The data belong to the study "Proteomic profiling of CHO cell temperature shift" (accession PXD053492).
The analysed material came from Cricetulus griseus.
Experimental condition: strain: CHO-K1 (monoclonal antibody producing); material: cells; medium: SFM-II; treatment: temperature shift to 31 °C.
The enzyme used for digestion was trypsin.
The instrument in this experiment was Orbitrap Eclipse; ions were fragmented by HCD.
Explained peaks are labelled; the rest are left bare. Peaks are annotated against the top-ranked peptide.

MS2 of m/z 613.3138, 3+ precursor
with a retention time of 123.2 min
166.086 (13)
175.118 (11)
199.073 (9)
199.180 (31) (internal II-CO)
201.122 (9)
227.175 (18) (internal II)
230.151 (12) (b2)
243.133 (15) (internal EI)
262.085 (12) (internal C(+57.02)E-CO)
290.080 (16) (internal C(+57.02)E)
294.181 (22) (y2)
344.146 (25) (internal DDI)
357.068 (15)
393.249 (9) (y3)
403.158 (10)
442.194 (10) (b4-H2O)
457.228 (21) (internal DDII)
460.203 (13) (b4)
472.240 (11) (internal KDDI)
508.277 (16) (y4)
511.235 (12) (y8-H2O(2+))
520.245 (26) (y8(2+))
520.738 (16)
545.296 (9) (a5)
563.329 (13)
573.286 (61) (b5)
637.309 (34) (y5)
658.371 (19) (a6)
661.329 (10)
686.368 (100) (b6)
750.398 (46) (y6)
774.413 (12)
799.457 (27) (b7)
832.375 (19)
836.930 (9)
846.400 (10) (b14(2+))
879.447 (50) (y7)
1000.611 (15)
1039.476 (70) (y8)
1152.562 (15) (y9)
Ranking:
  TKDDIIIC(+57.02)EIEDVFK (confident)
Monoisotopic mass: 1836.9179 Da
Mass error: +0.9 ppm
Matched intensity: 81%
Bond coverage: 12 of 14
Neutral mass: 1836.920 Da